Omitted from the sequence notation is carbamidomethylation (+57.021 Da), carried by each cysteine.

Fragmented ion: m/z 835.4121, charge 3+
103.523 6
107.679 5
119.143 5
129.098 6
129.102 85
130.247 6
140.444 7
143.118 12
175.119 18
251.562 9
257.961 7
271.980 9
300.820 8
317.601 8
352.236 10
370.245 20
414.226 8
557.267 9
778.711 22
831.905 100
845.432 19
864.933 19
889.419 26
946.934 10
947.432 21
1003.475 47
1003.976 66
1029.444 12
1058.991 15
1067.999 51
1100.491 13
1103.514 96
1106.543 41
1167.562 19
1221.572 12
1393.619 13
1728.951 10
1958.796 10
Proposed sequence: GLKAELDDLRGDDFNGSANPLMR - 0.99
Monoisotopic mass: 2503.2125 Da | Precursor mass error: +0.8 ppm | Intensity explained: 72% | Bond coverage: 12 of 22 | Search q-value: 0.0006 | From protein: Microtubule cross-linking factor 3 (MTCL3, Q5TF21) | Position in protein: 614-636 | Organism: Homo sapiens | Precursor neutral mass: 2503.214 Da | Residues the ladder does not order: G1-L2, L9-R10, G11-D12, F14-N15, G16-M22
Fragment ions: 143.12 (a(2)), 175.12 (y(1)), 352.24 (b(4)-H2O), 370.25 (b(4)), 778.71 (y(21) 3+), 831.91 (y(15) 2+), 845.43 (y(8)), 889.42 (y(16) 2+), 946.93 (y(17) 2+), 947.43 (y(17) 2+ 13C), 1003.48 (y(18) 2+), 1003.98 (y(18) 2+ 13C), 1058.99 (y(19)-H2O 2+), 1068.00 (y(19) 2+), 1103.51 (y(20) 2+), 1106.54 (y(10)), 1167.56 (y(21) 2+), 1221.57 (y(11)), 1393.62 (y(13))

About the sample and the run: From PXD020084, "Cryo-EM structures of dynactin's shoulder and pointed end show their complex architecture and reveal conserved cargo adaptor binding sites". The analysed material came from Homo sapiens. The sample: run type: fraction series; material: purified dynactin complex from brain; treatment: BS3 crosslinking; dose: 1.5 mM BS3; time: 2 hours crosslinking at 4 °C; extract: strong cation exchange crosslink enrichment; fraction: SCX fractions 20-21. Digested with trypsin. MS used: Orbitrap Fusion Lumos.